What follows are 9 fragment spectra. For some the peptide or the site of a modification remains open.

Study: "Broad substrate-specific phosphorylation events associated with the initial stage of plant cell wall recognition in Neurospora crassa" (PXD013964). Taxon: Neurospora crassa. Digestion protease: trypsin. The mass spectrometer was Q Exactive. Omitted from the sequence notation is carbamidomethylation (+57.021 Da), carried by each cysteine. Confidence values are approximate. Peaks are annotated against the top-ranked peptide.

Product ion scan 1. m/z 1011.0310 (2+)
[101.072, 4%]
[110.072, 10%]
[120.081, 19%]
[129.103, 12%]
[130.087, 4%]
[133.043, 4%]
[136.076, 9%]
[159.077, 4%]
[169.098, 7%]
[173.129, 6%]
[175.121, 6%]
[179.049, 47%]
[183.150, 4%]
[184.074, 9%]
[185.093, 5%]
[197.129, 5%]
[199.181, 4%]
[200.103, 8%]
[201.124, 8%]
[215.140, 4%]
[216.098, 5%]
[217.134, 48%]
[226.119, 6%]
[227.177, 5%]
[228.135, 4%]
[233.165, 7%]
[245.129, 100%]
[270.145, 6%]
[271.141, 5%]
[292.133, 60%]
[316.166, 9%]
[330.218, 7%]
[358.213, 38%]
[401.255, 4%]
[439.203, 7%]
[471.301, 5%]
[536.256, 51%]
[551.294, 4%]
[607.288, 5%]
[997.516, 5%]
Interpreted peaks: y1 at 179.049, y2 at 292.133, y3 at 439.203, y4 at 536.256, y5 at 607.288, b2 at 200.103, b3 at 271.141, b10-17 at 997.516, a1 at 101.072, internal ASG at 216.098, internal APF at 316.166, internal PFI at 358.213, internal PFIL at 471.301, Imm-F at 120.081, Imm-C(cam) at 133.043
Potential peptides:
  QAASGNKPFILSLSAPFIC (prob. 0.90)
Calculated monoisotopic mass: 2020.0452 Da; Backbone bonds with an ion: 7 of 18

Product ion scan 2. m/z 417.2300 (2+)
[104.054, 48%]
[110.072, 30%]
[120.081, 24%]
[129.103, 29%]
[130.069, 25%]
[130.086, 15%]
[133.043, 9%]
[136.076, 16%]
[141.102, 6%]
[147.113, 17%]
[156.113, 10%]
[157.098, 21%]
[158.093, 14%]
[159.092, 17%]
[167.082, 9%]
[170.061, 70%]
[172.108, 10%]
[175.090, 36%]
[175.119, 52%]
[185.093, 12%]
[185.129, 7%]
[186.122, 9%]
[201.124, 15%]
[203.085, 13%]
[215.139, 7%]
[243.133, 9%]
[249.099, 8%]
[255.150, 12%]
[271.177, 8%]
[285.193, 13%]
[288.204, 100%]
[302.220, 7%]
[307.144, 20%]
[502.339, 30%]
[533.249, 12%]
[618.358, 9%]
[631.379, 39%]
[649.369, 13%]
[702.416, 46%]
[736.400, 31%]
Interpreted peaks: y1 at 175.119, y2 at 288.204, y5 at 631.379, y6 at 702.416, b2 at 203.085, y1-17 at 158.093, y2-17 at 271.177, a2 at 175.090, internal SL at 201.124, Imm-M at 104.054
Potential peptides:
  MAE(+14.02)SLLR (prob. 0.75)

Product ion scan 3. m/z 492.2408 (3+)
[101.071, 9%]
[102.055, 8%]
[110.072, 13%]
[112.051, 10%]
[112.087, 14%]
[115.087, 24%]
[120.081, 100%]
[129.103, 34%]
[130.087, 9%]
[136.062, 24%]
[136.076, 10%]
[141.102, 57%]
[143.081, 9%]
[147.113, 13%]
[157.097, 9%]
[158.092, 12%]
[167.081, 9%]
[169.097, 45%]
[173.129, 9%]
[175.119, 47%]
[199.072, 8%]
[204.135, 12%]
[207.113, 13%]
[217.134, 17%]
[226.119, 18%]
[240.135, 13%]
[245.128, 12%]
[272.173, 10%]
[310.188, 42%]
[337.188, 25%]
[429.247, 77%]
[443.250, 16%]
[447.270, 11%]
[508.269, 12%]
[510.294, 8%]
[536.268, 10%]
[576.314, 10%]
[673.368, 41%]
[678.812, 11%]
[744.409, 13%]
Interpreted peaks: nothing assigned
Potential peptides: unidentified

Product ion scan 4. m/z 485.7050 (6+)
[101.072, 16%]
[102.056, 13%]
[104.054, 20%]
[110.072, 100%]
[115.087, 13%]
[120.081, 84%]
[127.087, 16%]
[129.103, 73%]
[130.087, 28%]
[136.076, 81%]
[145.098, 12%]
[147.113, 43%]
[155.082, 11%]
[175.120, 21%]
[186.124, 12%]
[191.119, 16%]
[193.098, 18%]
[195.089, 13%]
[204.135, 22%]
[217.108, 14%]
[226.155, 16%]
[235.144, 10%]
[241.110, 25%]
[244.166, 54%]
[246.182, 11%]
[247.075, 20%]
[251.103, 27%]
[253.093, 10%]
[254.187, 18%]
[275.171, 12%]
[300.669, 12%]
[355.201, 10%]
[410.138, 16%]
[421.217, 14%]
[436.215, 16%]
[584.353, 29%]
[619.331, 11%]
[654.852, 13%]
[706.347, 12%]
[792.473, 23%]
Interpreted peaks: y1 at 147.113, y2 at 244.166, y6 at 706.347, b2 at 247.075, b3 at 410.138, y1-18 at 129.103, y1-17 at 130.087, y2-18 at 226.155, y3-18 at 355.201, internal GP-28 at 127.087, internal GP at 155.082, internal HG at 195.089, internal DH at 253.093, Imm-Q at 101.072, Imm-E at 102.056, Imm-M at 104.054, Imm-H at 110.072, Imm-F at 120.081, Imm-Y at 136.076
Potential peptides:
  MDYVGPQDDHAHDHGHDHHGFEEPK via the M+2 peak (prob. 0.55)

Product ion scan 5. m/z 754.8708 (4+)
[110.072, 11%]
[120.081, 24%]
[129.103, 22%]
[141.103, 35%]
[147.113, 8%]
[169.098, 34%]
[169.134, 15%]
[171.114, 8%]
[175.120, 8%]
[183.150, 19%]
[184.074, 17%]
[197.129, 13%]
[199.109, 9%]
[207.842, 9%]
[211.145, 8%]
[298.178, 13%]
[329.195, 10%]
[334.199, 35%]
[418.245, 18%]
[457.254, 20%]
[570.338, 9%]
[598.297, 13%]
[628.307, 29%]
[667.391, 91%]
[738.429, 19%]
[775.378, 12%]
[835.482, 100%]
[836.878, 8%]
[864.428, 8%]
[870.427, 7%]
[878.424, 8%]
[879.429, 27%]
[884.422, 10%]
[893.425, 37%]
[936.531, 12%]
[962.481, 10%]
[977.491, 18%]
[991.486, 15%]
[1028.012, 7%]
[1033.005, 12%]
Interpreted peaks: y1 at 175.120, y3 at 329.195, y4 at 457.254, y5 at 570.338, y6 at 667.391, y6^2 at 334.199, y7 at 738.429, y8 at 835.482, y8^2 at 418.245, y9 at 936.531, b6-98 at 628.307, b7-98 at 775.378, b15-98^2 at 836.878, b16-98^2 at 893.425, b18-98^2 at 991.486, internal PA-28 at 141.103, internal PA at 169.098, internal PV-28 at 169.134, internal PT-28 at 171.114, internal LP-28 at 183.150, internal PV at 197.129, internal PT at 199.109, internal LP at 211.145, internal PSL at 298.178, Imm-F at 120.081
Potential peptides:
  S(+79.97)SRVTDFPTEDDRPSLPVTPAPIQGPR via the M+1 peak (prob. 0.35)
  SS(+79.97)RVTDFPTEDDRPSLPVTPAPIQGPR via the M+1 peak (prob. 0.30)
  SSRVT(+79.97)DFPTEDDRPSLPVTPAPIQGPR via the M+1 peak (prob. 0.20)
The doubt is over which residue is modified.

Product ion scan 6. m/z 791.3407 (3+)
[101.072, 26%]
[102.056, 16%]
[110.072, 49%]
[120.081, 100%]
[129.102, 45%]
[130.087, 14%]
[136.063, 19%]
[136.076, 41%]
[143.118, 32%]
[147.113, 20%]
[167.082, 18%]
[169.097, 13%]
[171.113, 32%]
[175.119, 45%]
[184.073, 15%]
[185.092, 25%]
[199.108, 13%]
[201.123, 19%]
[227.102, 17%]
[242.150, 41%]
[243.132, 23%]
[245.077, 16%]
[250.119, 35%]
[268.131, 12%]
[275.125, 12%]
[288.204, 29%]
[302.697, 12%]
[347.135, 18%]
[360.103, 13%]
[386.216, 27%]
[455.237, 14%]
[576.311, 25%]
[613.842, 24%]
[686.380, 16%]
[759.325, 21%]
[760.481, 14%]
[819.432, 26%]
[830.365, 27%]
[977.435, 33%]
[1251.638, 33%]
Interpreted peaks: y1 at 175.119, y6 at 576.311, y9 at 819.432, y13 at 1251.638, b3-98 at 347.135, a2 at 250.119, Imm-H at 110.072, Imm-F at 120.081, Imm-Y at 136.076
Potential peptides:
  NYS(+79.97)NATDHHPSTFGSVSTVGGR via the M+1 peak (prob. 0.30)
  NYSNAT(+79.97)DHHPSTFGSVSTVGGR via the M+1 peak (prob. 0.15)
  NY(+79.97)SNATDHHPSTFGSVSTVGGR via the M+1 peak (prob. 0.10)
The doubt is over which residue is modified.

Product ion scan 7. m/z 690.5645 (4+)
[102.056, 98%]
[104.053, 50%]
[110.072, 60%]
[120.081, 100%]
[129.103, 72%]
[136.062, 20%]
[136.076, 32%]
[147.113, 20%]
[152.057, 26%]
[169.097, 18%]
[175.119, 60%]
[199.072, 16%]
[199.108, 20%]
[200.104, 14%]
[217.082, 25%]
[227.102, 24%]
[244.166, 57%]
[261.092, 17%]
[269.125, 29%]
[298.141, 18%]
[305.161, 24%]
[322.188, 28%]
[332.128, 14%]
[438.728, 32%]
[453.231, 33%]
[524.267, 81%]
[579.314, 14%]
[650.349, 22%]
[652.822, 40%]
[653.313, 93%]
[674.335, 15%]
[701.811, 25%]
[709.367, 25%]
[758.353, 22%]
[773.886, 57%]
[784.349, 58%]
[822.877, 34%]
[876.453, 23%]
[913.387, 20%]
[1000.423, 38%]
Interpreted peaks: y1 at 175.119, y2 at 322.188, y3 at 453.231, y4 at 524.267, y5 at 653.313, y6 at 784.349, y7 at 913.387, y8 at 1000.423, b2 at 200.104, b13^2 at 701.811, b14^2 at 758.353, b15^2 at 822.877, y2-17 at 305.161, b3-98 at 269.125, b13-98^2 at 652.822, b14-98^2 at 709.367, b15-98^2 at 773.886, internal SE-18 at 199.072, internal SE at 217.082, internal EM at 261.092, internal MEA at 332.128, Imm-E at 102.056, Imm-M at 104.053, Imm-H at 110.072, Imm-F at 120.081
Potential peptides:
  AQS(+79.97)LAGHRPSSTELEISEMEAMFR via the M+2 peak (prob. 0.65)
  AQSLAGHRPS(+79.97)STELEISEMEAMFR via the M+2 peak (prob. 0.15)
  AQSLAGHRPSS(+79.97)TELEISEMEAMFR via the M+2 peak (prob. 0.15)
The doubt is over which residue is modified.

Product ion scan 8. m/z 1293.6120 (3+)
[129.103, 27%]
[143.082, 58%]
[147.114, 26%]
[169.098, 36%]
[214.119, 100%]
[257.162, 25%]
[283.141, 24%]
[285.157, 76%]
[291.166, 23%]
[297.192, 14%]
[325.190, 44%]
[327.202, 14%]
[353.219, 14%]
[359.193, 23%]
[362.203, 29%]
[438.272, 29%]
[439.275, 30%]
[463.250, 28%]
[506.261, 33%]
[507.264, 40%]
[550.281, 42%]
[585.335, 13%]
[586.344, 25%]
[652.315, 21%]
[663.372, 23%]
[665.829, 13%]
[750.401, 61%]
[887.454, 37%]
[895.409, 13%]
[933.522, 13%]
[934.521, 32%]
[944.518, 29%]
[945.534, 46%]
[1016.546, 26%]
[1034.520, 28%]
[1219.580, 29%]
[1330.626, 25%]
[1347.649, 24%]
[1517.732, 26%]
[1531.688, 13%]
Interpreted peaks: y1 at 147.114, y3 at 291.166, y4 at 362.203, y5 at 463.250, y6 at 550.281, y7 at 663.372, y8 at 750.401, y10 at 1034.520, y13 at 1347.649, b2 at 143.082, b3 at 214.119, b4 at 285.157, b10 at 887.454, y1-18 at 129.103, y13-17 at 1330.626, y13-17^2 at 665.829, a4 at 257.162, internal AAAL at 327.202, internal ALSS at 359.193
Potential peptides:
  AAAALSSLDSNREDESSAQVDQDAVQNAFHSLSTAGSK via the M+1 peak (prob. 0.45)
  AAAALSSLDSN(+0.98)REDESSAQVDQDAVQNAFHSLSTAGSK (prob. 0.40)
A deamidated peptide is hard to tell from a heavier isotope of the unmodified one.

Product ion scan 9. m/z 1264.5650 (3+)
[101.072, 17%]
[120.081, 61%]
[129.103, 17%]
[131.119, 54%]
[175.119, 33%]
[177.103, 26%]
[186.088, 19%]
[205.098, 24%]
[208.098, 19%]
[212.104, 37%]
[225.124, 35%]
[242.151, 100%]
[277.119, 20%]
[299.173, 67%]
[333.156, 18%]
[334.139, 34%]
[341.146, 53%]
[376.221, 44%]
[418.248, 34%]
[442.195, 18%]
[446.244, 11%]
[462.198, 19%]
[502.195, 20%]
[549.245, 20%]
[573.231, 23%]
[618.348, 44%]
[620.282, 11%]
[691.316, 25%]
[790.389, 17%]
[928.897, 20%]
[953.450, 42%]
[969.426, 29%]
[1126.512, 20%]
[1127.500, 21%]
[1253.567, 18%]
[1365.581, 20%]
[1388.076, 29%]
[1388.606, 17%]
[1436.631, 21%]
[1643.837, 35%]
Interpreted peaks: y4 at 376.221, y6 at 618.348, y8 at 790.389, y9 at 953.450, y26^2 at 1388.606, b2 at 242.151, b3 at 299.173, b4 at 446.244, y1-18 at 129.103, b2-17 at 225.124, b24-17^2 at 1253.567, a4 at 418.248, internal QGF at 333.156, internal GFE at 334.139, internal QGFE at 462.198, Imm-Q at 101.072, Imm-F at 120.081
Potential peptides:
  LQGFEGAQAISSN(+0.98)AYFGRPEDDAPAEDYGDLESAAK via the M+1 peak (prob. 0.85)
Calculated monoisotopic mass: 3789.6918 Da; Backbone bonds with an ion: 8 of 35